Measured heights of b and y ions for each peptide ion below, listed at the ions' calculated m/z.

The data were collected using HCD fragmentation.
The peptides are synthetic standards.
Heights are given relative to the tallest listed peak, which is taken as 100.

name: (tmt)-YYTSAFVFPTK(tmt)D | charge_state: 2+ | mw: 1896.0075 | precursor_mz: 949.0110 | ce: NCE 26
393.234	27 b1
491.303	4 y2
556.297	24 b2
657.345	21 b3
689.403	100 y4
744.377	19 b4
815.414	36 b5
836.472	81 y5
882.492	81 b11^2
935.540	39 y6
962.482	53 b6
1061.551	82 b7
1082.608	39 y7
1153.646	18 y8
1208.619	71 b8
1240.677	25 y9
1341.725	29 y10
1504.788	25 y11
END

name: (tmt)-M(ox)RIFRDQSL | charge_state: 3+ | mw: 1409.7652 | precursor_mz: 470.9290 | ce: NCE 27
132.102	76 y1
219.134	51 y2
267.157	64 b2^2
323.699	5 b3^2
347.193	47 y3
397.233	7 b4^2
439.740	4 y7^2
475.284	9 b5^2
517.791	18 y8^2
532.797	100 b6^2
533.307	55 b2
618.321	11 y5
765.389	11 y6
878.473	22 y7
END

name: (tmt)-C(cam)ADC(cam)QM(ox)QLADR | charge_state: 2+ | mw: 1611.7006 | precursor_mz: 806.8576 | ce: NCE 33
175.119	100 y1
390.201	30 b1
461.238	10 b2
576.265	90 b3
602.326	10 y5
736.296	10 b4
864.354	20 b5
1037.450	20 y8
END

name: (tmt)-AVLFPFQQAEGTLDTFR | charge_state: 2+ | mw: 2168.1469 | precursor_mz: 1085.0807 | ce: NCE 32
175.119	10 y1
301.207	44 b1
322.187	3 y2
400.276	73 b2
423.235	48 y3
513.360	96 b3
538.262	5 y4
651.346	3 y5
660.428	77 b4
752.394	2 y6
755.370	3 y13^2
757.481	2 b5
809.415	23 y7
828.904	4 y14^2
904.549	6 b6
938.458	6 y8
1009.495	11 y9
1032.608	6 b7
1137.553	8 y10
1160.667	6 b8
1231.704	4 b9
1265.612	7 y11
1360.746	5 b10
1412.680	8 y12
1417.768	1 b11
1509.733	100 y13
1518.815	1 b12
1656.802	32 y14
1746.926	5 b14
1769.886	23 y15
1868.954	10 y16
1995.042	2 b16
END

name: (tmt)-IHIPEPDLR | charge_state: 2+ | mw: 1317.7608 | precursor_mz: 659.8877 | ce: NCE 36
175.119	17 y1
288.203	100 y2
343.254	24 b1
480.313	55 b2
500.283	17 y4
593.397	41 b3
726.378	30 y6
819.493	13 b5
839.462	6 y7
976.521	22 y8
1031.572	21 b7
END

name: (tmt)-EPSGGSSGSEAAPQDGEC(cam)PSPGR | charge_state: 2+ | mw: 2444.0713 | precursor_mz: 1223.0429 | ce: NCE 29
175.119	2 y1
329.193	8 y3
359.213	49 b1
456.266	2 b2
513.278	11 y5
543.298	4 b3
600.319	3 b4
657.341	4 b5
673.309	16 y6
744.373	6 b6
831.405	3 b7
859.373	100 y8
974.400	5 y9
975.458	4 b9
1043.940	29 y22^2
1102.458	2 y10
1104.501	14 b10
1175.538	12 b11
1199.511	47 y11
1246.575	44 b12
1270.548	10 y12
1341.585	14 y13
1470.628	3 y14
1471.686	4 b14
1586.713	60 b15
1614.681	5 y16
1701.713	4 y17
1772.777	5 b17
1788.745	2 y18
1845.767	3 y19
1902.788	3 y20
1932.808	4 b18
END

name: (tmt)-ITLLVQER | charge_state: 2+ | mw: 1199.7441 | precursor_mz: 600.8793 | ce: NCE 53
175.119	99 y1
304.162	13 y2
343.254	60 b1
432.220	5 y3
444.302	100 b2
531.289	5 y4
557.386	58 b3
644.373	3 y5
670.470	16 b4
757.457	2 y6
769.539	1 b5
858.504	3 y7
END

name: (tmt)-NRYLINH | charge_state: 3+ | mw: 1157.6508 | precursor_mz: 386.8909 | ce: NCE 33
156.077	100 y1
250.661	30 b2^2
270.120	13 y2
332.192	23 b3^2
344.213	8 b1
383.204	7 y3
388.734	44 b4^2
445.276	35 b5^2
496.288	5 y4
500.314	2 b2
502.298	92 b6^2
659.351	1 y5
663.378	3 b3
776.462	9 b4
889.546	3 b5
END

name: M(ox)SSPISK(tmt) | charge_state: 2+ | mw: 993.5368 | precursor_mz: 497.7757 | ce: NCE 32
235.075	62 b2
322.107	13 b3
337.226	24 y4^2
376.276	17 y1
380.742	4 y5^2
463.308	62 y2
576.392	14 y3
673.445	100 y4
760.477	21 y5
847.509	3 y6
END

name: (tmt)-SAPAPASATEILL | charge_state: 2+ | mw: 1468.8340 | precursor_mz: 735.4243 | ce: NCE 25
245.186	24 y2
358.270	6 y3
388.239	12 b2
556.329	100 b4
724.419	41 b6
811.451	18 b7
882.488	41 b8
983.536	12 b9
1112.578	76 b10
1225.663	29 b11
END